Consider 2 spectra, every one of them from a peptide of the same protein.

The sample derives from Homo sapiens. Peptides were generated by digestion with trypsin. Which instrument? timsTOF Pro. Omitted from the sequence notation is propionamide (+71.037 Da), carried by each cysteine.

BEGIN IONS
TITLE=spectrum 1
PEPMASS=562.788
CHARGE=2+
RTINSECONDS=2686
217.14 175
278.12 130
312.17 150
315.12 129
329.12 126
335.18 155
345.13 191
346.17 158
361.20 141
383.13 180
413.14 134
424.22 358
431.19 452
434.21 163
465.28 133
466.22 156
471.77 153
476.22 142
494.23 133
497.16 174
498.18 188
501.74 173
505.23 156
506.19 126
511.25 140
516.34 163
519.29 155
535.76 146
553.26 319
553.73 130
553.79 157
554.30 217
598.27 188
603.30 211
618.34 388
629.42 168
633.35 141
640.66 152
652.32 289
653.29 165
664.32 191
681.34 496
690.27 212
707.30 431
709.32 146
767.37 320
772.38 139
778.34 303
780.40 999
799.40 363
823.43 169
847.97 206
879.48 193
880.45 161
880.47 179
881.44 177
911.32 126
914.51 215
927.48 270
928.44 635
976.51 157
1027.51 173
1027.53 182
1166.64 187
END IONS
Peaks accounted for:
424.22  y3
553.26  y4
652.32  y5
799.40  y6
928.44  y7
1027.51  y8
554.30  b5-H2O
553.79  parent-H2O++
Match: PVEFVEYNK
Chance of being right: 99%

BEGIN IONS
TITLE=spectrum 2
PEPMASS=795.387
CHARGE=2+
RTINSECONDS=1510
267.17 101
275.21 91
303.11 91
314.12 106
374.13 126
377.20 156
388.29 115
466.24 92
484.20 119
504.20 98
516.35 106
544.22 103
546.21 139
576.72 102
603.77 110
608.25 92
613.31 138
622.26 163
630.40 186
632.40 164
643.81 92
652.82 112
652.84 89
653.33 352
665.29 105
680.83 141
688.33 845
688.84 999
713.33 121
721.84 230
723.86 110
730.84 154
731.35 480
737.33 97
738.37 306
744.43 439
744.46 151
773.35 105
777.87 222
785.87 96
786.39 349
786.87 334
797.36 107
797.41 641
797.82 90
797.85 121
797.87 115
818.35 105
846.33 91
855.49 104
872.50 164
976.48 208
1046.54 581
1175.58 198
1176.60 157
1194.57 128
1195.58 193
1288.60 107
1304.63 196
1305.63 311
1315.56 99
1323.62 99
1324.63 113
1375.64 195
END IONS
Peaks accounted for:
275.21  y2
388.29  y3
516.35  y4
630.40  y5
744.43  y6
872.50  y7
1046.54  y8
1175.58  y9
1304.63  y10
652.82  y10++
1375.64  y11
688.33  y11++
544.22  b5
846.33  b7
1315.56  b11
643.81  y10-H2O++
713.33  b12-H2O++
786.39  parent-H2O++
786.87  parent-NH3++
688.84  y11++ iso1
1305.63  y10 iso1
Match: DVAEECQNNQLKK
Chance of being right: 99%

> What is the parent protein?
1-phosphatidylinositol 4,5-bisphosphate phosphodiesterase beta-1 (PLCB1, Q9NQ66).

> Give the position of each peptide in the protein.
PVEFVEYNK (583-591), DVAEECQNNQLKK (1044-1056).

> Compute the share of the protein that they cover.
Coverage: 22 of 1216 residues, 2%.